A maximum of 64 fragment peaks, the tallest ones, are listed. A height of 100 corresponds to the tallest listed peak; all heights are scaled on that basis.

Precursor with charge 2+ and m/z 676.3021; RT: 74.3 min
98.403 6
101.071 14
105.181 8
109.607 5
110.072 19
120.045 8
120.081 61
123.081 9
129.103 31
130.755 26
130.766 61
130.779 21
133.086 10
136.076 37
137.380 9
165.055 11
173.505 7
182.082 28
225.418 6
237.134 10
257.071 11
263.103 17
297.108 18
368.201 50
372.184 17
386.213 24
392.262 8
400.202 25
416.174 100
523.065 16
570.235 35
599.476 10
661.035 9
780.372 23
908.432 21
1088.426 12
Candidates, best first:
1. HVGM[Oxidation]EPLQFDY [99%]
PTMs: oxidation on M4
Monoisotopic mass: 1350.5914 Da
Precursor mass error: -1.3 ppm
Cleavages seen: 6 of 10
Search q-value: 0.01
Protein's organism: Homo sapiens
Order not shown by the fragments: H1-V2, G3-E5, P6-L7
Interpreted peaks:
98.403 6 ?
101.071 14 imm Q
105.181 8 ?
109.607 5 ?
110.072 19 imm H
120.045 8 ?
120.081 61 imm F
123.081 9 ?
129.103 31 ?
130.755 26 ?
130.766 61 ?
130.779 21 ?
133.086 10 ?
136.076 37 imm Y
137.380 9 ?
165.055 11 ?
173.505 7 ?
182.082 28 y1
225.418 6 ?
237.134 10 b2
257.071 11 ?
263.103 17 ?
297.108 18 y2
368.201 50 ?
372.184 17 ?
386.213 24 ?
392.262 8 ?
400.202 25 ?
416.174 100 ?
523.065 16 ?
570.235 35 b5
599.476 10 ?
661.035 9 ?
780.372 23 b7
908.432 21 b8
1088.426 12 ?

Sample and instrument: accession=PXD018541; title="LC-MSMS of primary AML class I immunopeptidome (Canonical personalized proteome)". The material is from Homo sapiens. Experimental condition: material: leukemic blasts; clinical group: acute myeloid leukemia; extract: MHC class I peptides. No protease was used to prepare these peptides. These spectra were measured on Q Exactive HF.